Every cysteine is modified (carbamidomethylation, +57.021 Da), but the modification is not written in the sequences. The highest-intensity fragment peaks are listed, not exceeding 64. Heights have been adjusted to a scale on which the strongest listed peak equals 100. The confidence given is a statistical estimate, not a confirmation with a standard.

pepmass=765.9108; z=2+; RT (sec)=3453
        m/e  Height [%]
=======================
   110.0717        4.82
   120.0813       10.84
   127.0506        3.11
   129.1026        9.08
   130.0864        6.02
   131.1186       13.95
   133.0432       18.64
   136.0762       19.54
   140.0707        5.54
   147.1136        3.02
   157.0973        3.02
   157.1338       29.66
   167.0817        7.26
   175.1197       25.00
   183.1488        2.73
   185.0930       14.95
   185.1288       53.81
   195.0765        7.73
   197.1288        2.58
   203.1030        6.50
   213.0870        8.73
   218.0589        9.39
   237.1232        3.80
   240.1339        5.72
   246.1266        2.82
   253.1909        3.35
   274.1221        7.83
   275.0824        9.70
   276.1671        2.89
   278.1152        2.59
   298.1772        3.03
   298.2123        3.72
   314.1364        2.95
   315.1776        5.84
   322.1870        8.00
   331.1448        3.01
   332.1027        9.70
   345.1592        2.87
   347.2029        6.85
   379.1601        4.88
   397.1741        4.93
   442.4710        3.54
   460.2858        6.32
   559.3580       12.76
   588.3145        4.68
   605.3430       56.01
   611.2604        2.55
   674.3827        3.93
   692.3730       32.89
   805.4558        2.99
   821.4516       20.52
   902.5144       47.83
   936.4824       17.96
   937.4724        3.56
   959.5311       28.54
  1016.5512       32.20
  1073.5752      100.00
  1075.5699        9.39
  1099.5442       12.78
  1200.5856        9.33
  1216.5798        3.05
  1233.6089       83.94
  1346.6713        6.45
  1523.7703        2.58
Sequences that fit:
  IAICGGGPLSPSVFR - 99%
PTMs: only the fixed ones | Chemical formula: C68H111N19O19S | Calculated mass: 1529.8024 Da | Cleavages seen: 11 of 14 | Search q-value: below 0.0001 | Neutral mass: 1529.807 Da | Residues whose order the peaks leave open: I1-A2, P11-V13
Labelled peaks: 120.08: Imm-F, 133.04: Imm-C(cam), 157.10: internal SP-CO, 157.13: a2, 167.08: internal SP-H2O, 175.12: y1, 185.09: internal SP, 185.13: b2, 218.06: internal CG, 246.13: internal IC-CO, 274.12: internal IC, 275.08: internal CGG, 298.18: internal PLS, 298.21: b3, 322.19: y2, 331.14: internal ICG, 332.10: internal CGGG, 345.16: internal AIC, 588.31: y5-NH3, 605.34: y5, 692.37: y6, 805.46: y7, 902.51: y8, 959.53: y9, 1016.55: y10, 1073.58: y11, 1216.58: y12-NH3, 1233.61: y12
Likely co-fragmented peptide: ETTTYDFDVLATR (2+, m/z 766.37): 276.17: y2, 347.20: y3, 460.29: y4, 559.36: y5, 674.38: y6, 821.45: y7, 936.48: y8, 1099.54: y9, 1200.59: y10

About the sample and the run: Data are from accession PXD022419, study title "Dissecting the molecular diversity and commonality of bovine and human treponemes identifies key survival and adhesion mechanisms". Sample details: material: cell pellet. Protease used: trypsin. Note that the instrument was Q Exactive.